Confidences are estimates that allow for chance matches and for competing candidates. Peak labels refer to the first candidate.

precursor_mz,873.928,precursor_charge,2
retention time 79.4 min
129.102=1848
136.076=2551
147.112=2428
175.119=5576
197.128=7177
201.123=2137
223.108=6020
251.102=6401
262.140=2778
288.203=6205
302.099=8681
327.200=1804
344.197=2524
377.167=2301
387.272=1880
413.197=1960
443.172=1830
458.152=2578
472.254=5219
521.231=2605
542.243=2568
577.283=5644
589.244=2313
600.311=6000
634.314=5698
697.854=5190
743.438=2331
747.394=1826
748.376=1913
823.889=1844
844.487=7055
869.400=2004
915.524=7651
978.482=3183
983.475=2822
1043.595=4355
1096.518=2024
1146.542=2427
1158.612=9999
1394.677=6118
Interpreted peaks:
175.119	y1 +R
288.203	y2 +I
387.272	y3 +V
743.438	y6 +NEL
844.487	y7 +T
915.524	y8 +A
1043.595	y9 +Q
1158.612	y10 +D
589.244	b6
458.152	b5-H2O
Plausible peptides:
1. N(+0.98)TGSDLDQATNELVIR [fairly confident, 95%]
Modified residues: deamidation on N1
Formula: C71H119N21O30
Bonds covered: 8 of 15
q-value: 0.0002
Measured neutral mass: 1745.841 Da

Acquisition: The sample was taken from Arabidopsis thaliana. The protease here was trypsin. Spectra from Q Exactive HF, fragmentation method HCD.